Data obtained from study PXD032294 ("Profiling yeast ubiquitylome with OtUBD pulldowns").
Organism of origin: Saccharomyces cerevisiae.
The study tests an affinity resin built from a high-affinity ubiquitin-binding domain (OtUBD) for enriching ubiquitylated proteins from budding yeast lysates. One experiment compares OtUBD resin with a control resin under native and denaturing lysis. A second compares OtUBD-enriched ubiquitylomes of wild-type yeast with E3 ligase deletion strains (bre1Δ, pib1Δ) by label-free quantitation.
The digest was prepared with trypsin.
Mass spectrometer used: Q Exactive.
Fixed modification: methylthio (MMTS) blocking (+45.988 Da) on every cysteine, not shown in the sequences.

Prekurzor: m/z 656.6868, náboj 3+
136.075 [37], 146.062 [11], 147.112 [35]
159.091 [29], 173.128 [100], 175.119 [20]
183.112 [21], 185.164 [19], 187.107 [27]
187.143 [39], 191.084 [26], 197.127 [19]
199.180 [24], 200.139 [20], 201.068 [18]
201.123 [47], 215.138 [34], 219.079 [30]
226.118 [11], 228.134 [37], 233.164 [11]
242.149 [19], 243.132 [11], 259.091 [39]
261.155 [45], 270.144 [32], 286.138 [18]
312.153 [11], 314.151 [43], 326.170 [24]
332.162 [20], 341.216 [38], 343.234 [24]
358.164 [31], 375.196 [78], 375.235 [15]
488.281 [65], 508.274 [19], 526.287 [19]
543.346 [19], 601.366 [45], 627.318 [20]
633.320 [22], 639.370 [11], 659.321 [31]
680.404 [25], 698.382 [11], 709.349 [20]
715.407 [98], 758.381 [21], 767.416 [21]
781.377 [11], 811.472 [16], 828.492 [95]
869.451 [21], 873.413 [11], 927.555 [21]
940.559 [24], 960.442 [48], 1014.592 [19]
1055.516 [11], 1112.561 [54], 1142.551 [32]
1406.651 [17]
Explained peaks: y(6) (715.407), y(7) (828.492), y(3) (375.196), y(4) (488.281), y(5) (601.366), y(2) (261.155), b(3)-H2O (314.151), int(LNL) (341.216), immonium Y (136.075), y(1) (147.112), b(2) (219.079), a(2) (191.084), y(8) (927.555), b(3) (332.162), b(6) (709.349), y(9) (1014.592), b(2)-H2O (201.068), y(7)-NH3 (811.472), y(6)-NH3 (698.382)
Top candidate: MSLYTLGSTSVLNLLNNK, near certain, 99%
PTMs: none
Elemental formula: C86H146N22O28S
Calculated monoisotopic mass: 1967.0398 Da
Mass error: -0.6 ppm
Backbone bonds with an ion: 12 of 17
Protein: Chitin synthase 3 complex protein CSI2 (CSI2, Q08054)
Residues: 216-233
Neutral mass: 1967.039 Da